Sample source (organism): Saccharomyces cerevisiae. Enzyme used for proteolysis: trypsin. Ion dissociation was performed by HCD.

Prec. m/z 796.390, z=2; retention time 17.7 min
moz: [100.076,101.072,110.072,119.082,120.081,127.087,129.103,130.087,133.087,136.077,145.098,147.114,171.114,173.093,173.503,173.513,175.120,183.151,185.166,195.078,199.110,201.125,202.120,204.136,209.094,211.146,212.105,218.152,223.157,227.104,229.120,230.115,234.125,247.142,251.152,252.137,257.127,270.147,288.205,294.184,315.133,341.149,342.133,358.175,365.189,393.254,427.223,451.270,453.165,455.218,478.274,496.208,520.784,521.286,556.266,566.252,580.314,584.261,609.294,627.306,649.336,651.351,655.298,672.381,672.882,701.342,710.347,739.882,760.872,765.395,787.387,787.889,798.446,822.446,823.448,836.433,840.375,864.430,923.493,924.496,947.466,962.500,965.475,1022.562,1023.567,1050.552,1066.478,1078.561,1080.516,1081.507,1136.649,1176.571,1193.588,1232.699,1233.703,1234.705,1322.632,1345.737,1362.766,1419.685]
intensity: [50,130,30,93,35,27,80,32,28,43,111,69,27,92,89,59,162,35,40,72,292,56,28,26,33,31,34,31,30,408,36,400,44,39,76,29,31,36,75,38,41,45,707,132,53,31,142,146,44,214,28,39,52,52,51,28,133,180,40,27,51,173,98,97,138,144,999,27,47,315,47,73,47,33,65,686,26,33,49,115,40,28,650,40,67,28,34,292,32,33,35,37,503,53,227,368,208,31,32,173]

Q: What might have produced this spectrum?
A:
1. ATPEDLEANAEYIR - 99%

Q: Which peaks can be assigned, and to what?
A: 136.077: immonium Y; 145.098: a2; 171.114: int. TP-CO; 173.093: b2; 175.120: y1; 199.110: int. TP; 201.125: int. DL-CO; 209.094: int. PE-H2O; 227.104: int. PE; 229.120: int. DL; 252.137: b3-H2O; 257.127: int. ANA; 270.147: b3; 288.205: y2; 315.133: int. EAN; 342.133: int. PED; 451.270: y3; 455.218: int. PEDL; 496.208: b5-H2O; 580.314: y4; 584.261: int. PEDLE; 609.294: b6-H2O; 627.306: b6; 651.351: y5; 655.298: int. PEDLEA; 701.342: y12-H2O²⁺; 710.347: y12²⁺; 760.872: y13²⁺; 765.395: y6; 787.387: prec-H2O²⁺; 787.889: prec-H2O²⁺ M+1; 836.433: y7; 947.466: y8-H2O; 965.475: y8; 1078.561: y9; 1176.571: y10-NH3; 1193.588: y10; 1322.632: y11; 1419.685: y12

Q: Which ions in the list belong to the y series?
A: y1, y2, y3, y4, y5, y6, y7, y8, y9, y10, y11, y12 and y13.

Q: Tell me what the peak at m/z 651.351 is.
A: m/z 651.351 is assigned as y5, that is, the last 5 residues (AEYIR), charge 1+.

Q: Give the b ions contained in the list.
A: b2, b3 and b6.